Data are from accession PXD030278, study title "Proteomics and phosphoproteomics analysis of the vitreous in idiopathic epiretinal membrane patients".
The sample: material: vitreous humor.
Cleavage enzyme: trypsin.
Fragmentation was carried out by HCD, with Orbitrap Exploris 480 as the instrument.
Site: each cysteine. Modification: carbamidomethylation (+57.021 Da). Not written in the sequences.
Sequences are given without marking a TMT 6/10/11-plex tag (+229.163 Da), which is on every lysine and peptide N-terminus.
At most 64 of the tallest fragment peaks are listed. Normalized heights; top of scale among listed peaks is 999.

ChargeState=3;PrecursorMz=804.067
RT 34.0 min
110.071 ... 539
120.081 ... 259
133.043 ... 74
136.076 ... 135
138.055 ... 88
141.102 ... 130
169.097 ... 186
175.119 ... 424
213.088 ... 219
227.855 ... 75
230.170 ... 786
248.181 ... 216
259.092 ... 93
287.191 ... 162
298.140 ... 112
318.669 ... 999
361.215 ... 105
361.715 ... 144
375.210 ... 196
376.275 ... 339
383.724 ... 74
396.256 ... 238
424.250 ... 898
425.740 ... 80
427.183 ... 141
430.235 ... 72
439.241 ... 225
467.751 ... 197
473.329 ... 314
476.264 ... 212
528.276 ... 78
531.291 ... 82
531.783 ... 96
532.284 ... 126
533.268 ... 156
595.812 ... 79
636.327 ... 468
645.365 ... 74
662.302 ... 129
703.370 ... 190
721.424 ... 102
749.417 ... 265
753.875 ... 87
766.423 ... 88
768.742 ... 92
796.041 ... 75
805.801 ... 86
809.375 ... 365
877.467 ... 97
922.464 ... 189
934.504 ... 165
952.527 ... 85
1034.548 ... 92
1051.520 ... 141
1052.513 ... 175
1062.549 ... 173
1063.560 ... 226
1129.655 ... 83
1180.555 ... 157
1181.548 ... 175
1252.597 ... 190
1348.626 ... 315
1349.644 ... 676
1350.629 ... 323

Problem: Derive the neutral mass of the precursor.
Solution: Computed: 2409.179 Da. Method: (m/z − 1.00728) × 3.

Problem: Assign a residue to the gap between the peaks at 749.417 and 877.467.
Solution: The two peaks differ by 128.050; this matches glutamine (Q), residue mass 128.059.

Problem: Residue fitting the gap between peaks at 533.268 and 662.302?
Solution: The distance between the peaks is 129.034, which fits the residue mass of glutamate (E), 129.043.

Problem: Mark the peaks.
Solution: [(175.119, "y1"), (533.268, "y5"), (662.302, "y6"), (809.375, "y7"), (922.464, "y8"), (1051.520, "y9"), (1180.555, "y10"), (1348.626, "y12"), (287.191, "b1"), (424.250, "b2"), (636.327, "b4"), (318.669, "b4^2+"), (749.417, "b5"), (375.210, "b5^2+"), (877.467, "b6"), (439.241, "b6^2+"), (934.504, "b7"), (467.751, "b7^2+"), (1062.549, "b8"), (531.783, "b8^2+"), (430.235, "b6-H2O^2+"), (1052.513, "b18-NH3^2+"), (396.256, "a2"), (721.424, "a5"), (141.102, "int(PA-CO)"), (169.097, "int(PA)"), (213.088, "int(PD)"), (259.092, "int(EE)"), (298.140, "int(PAE)"), (427.183, "int(PAEE)"), (110.071, "Imm-H"), (120.081, "Imm-F"), (230.170, "cleaved tag"), (532.284, "b8^2+ 13C"), (1063.560, "b8 13C"), (1181.548, "y10 13C")]

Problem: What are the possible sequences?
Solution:
1. GHPDLQGQPAEEIFESVGDR [almost certain, 99%]

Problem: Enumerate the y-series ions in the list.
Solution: y1, y5, y6, y7, y8, y9, y10 and y12.

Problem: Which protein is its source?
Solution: Protein ERGIC-53 (LMAN1, P49257), residues 310 to 329.

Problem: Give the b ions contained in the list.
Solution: b1, b2, b4, b5, b6, b7 and b8.

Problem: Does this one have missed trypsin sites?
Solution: No missed cleavages.